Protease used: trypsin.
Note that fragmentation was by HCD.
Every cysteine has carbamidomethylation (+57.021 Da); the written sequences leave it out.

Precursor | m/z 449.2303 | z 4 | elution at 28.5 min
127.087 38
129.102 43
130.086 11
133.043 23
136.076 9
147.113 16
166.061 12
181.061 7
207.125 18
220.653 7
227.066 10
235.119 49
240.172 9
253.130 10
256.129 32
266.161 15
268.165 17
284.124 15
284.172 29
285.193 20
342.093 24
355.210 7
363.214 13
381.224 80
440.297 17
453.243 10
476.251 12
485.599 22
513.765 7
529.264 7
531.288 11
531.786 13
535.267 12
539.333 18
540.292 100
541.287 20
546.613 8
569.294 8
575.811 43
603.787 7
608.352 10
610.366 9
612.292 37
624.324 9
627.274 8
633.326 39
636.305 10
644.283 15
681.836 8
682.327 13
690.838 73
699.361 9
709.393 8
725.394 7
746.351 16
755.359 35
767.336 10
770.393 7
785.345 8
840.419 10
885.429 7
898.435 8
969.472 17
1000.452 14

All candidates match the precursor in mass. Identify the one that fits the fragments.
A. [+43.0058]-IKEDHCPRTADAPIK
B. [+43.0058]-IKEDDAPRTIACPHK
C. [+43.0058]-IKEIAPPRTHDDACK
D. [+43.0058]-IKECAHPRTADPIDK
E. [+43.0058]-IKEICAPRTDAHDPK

(B)
Matches among the b and y ions: 7 for A, 14 for B, 5 for C, 5 for D and 6 for E.

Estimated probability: 0.99
Assignments: a1 129.102 | y1-NH3 130.086 | imm C(cam) 133.043 | y1 147.113 | int PH-CO 207.125 | int PH 235.119 | b4-H2O²⁺ 256.129 | y2-H2O 266.161 | b2-NH3 268.165 | int DAP 284.124 | y2 284.172 | b2 285.193 | int PRT 355.210 | y3-H2O 363.214 | y3 381.224 | b4 529.264 | y9-H2O²⁺ 531.288 | y9-H2O²⁺+i 531.786 | b9²⁺ 535.267 | int PRTIA 539.333 | y9²⁺ 540.292 | y14³⁺ 546.613 | y10²⁺ 575.811 | y5 612.292 | y11-H2O²⁺ 624.324 | y11²⁺ 633.326 | b5 644.283 | y12-H2O²⁺ 681.836 | y12-NH3²⁺ 682.327 | y12²⁺ 690.838 | int PRTIAC 699.361 | y13-H2O²⁺ 746.351 | y13²⁺ 755.359